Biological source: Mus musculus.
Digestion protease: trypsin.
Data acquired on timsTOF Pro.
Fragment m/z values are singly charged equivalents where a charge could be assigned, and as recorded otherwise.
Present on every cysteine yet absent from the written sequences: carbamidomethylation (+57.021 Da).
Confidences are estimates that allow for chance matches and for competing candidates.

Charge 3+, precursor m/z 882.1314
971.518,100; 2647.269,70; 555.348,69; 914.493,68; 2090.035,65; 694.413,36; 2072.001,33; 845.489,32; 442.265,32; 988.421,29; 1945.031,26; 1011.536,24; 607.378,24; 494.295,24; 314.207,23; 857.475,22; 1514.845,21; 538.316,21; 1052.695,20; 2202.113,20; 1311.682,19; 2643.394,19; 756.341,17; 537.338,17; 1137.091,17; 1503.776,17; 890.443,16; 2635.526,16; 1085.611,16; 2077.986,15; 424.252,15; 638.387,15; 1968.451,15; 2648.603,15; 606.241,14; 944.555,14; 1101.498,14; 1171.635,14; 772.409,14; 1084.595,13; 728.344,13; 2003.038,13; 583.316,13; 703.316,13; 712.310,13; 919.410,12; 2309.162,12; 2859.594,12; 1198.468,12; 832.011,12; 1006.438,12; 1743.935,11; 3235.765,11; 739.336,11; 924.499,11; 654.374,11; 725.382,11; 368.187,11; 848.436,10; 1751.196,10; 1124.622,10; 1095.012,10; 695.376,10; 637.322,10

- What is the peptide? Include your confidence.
  SILQLPETELGEYSLGGYSISFLK
Confidence: 99%

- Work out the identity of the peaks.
  494.295	y4
607.378	y5
694.413	y6
857.475	y7
914.493	y8
971.518	y9
1084.595	y10
1171.635	y11
2090.035	y19
314.207	b3
442.265	b4
555.348	b5
1011.536	b9
1124.622	b10
2072.001	y19-H2O
424.252	b4-H2O
537.338	b5-H2O
538.316	b5-NH3

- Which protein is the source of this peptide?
  Ubiquitin-like protein 7 (Ubl7, Q91W67), residues 21 to 44.

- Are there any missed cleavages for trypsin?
  Count: 0.